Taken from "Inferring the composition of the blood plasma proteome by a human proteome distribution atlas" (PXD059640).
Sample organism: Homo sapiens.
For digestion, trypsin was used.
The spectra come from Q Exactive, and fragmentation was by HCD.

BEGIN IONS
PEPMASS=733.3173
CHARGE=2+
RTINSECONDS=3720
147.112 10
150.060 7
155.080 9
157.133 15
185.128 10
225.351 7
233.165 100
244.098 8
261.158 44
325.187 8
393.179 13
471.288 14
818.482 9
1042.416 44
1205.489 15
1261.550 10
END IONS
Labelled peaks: 147.112 [y1]; 393.179 [y3]; 1042.416 [y10]; 1205.489 [y11]; 261.158 [b2]; 233.165 [a2]
Best hit: LFYGMSSDTAMN(deam)K
Confidence in the match: 70%
Could also be: another sequence or form 30%
Precursor neutral mass: 1464.620 Da